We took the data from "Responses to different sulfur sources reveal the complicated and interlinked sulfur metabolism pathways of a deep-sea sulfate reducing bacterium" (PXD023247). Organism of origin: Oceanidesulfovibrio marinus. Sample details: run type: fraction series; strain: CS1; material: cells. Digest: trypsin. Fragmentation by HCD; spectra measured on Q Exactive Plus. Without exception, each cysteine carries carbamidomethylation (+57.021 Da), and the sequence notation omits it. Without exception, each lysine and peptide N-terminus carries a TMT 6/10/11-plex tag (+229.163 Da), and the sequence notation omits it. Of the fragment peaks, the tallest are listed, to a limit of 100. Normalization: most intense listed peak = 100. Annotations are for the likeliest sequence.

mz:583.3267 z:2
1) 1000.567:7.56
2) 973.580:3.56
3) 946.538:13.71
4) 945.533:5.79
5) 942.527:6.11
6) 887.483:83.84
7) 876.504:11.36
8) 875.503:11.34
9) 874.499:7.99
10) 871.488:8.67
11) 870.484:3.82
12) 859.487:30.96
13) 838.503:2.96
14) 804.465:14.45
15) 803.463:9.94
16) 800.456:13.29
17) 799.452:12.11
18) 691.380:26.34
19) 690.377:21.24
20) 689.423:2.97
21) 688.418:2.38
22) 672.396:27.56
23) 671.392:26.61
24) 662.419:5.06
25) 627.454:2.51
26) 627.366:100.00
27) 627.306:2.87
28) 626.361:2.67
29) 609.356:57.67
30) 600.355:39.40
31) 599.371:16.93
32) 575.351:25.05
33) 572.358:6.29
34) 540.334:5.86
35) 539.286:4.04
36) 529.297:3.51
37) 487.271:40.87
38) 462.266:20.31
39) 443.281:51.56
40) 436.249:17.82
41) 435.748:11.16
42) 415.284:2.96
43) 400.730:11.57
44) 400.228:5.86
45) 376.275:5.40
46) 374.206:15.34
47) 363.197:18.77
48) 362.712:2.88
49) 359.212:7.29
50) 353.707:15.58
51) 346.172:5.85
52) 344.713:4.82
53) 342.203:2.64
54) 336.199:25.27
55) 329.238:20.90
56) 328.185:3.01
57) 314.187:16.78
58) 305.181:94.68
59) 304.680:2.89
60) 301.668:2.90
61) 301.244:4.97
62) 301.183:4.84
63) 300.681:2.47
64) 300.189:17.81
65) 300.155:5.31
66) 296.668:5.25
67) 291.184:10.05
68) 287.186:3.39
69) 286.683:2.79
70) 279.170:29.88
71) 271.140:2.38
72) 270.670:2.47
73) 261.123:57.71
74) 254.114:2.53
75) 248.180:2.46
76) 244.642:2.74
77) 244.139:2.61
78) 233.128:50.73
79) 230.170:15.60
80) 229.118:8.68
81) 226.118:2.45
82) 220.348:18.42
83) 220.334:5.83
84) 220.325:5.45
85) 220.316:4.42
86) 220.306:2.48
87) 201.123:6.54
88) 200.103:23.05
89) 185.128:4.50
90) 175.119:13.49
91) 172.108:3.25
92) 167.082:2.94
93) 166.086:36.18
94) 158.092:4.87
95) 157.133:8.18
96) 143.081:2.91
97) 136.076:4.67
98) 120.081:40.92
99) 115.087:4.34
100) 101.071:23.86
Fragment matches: [(166.086, "y1 +F"), (279.170, "y2 +L"), (539.286, "y4 +PY"), (329.238, "b1 +V"), (443.281, "b2 +N"), (540.334, "b3 +P"), (627.366, "b4 +S"), (887.483, "b6 +PY"), (1000.567, "b7 +L"), (609.356, "b4-H2O"), (301.244, "a1"), (415.284, "a2"), (599.371, "a4"), (859.487, "a6"), (374.206, "int. PYL"), (120.081, "imm F"), (136.076, "imm Y"), (230.170, "whole tag")]
Proposed sequence: VNPSPYLF (0.98)
Elemental formula: C54[13C]4H85N10[15N]O14; Precursor mass error: +0.6 ppm; Matched intensity: 36%; Backbone bonds with an ion: 6 of 7; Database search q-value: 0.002; Source protein: Anthranilate synthase component I family protein (DQK91_05025, A0A6P1ZKA9); Organism: Oceanidesulfovibrio marinus; Observed mass: 1164.639 Da; Peptide ends: one end was not made by the enzyme; Residues whose order the peaks leave open: P5-Y6